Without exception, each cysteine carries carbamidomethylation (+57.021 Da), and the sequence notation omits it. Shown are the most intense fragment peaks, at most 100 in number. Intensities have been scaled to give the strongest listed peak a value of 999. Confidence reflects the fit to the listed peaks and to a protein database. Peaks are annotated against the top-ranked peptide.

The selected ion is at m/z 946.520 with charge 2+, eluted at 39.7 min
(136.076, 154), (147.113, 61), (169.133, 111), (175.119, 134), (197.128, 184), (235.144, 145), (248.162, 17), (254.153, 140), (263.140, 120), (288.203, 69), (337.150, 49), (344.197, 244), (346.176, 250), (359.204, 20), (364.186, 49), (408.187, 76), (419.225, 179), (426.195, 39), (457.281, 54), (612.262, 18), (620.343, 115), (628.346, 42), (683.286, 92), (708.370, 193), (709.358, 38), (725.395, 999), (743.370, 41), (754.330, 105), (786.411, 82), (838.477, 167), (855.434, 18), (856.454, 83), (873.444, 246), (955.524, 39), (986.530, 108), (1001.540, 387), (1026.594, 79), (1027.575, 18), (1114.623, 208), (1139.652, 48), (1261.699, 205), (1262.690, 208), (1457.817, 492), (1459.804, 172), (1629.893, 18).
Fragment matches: 725.40 [y_7+], 1457.82 [y_13+], 1001.54 [y_9+], 346.18 [b_3-H2O+], 344.20 [internal-PVF], 1114.62 [y_10+], 1261.70 [y_11+], 708.37 [y_7-NH3+], 197.13 [internal-PV], 838.48 [y_8+], 136.08 [imm(Y)], 235.14 [a_2+], 175.12 [y_1+], 263.14 [b_2+], 620.34 [internal-PVFIY], 169.13 [internal-PV-CO], 288.20 [y_2+], 457.28 [internal-PVFI], 364.19 [b_3+], 628.35 [y_6+], 1629.89 [y_15+]
Interpretation: VYTAPVFIYIPPGGELR (99%)
Modifications: none
Elemental formula: C92H138N20O23
From protein: Acetyl-CoA carboxylase (LMXM_30_2970, E9B297)
Order not shown by the fragments: V1-Y2, P5-V6, P12-E15

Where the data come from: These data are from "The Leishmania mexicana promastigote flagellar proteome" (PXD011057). The sample derives from Leishmania mexicana MHOM/GT/2001/U1103. The proteins underwent trypsin digestion. The peptides were measured on Q Exactive.